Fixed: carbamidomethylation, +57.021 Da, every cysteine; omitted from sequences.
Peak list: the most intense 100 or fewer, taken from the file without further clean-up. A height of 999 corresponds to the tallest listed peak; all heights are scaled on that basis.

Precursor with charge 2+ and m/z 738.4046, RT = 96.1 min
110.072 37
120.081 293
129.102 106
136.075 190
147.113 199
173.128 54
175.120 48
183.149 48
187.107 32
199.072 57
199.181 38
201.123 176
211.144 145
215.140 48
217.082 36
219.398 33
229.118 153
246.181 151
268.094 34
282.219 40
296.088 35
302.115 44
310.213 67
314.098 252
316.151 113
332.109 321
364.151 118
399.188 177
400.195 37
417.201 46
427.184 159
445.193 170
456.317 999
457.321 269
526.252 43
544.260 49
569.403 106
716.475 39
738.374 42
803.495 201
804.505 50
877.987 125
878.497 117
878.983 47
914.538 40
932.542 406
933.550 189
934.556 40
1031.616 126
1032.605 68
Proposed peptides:
- ESDLVESFIPLVK (prob. 99%)
Modifications: none
Chemical formula: C68H110N14O22
Theoretical neutral mass: 1474.7919 Da
Precursor error: +1.9 ppm
Cleavages seen: 10 of 12
Protein match: Phosphatase PP2A regulatory subunit A/Splicing factor 3B subunit 1-like HEAT repeat domain-containing protein (LOC101267244, A0A3Q7GXD1)
Species: Solanum lycopersicum
Observed mass: 1474.795 Da
Residues the ladder does not order: E1-S2, P10-L11
Assigned peaks: imm(F) 120.08, y1-H2O 129.10, y1 147.11, internal IP-CO 183.15, b2-H2O 199.07, internal DL-CO 201.12, internal IP 211.14, b2 217.08, internal DL 229.12, y2 246.18, internal PLV 310.21, b3-H2O 314.10, internal SDL 316.15, b3 332.11, internal ESF 364.15, a4 417.20, b4-H2O 427.18, b4 445.19, y4 456.32, y4 M+1 457.32, b5-H2O 526.25, b5 544.26, y5 569.40, y6 716.48, y7 803.50, y7 M+1 804.51, y8-H2O 914.54, y8 932.54, y8 M+1 933.55, y8 M+2 934.56, y9 1031.62

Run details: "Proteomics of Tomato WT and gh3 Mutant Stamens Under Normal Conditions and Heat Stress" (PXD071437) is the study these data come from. Sample species: Solanum lycopersicum. Sample conditions: strain: Micro-Tom; material: stamens from 10 mm floral buds. The digest was prepared with trypsin. Measured on Q Exactive.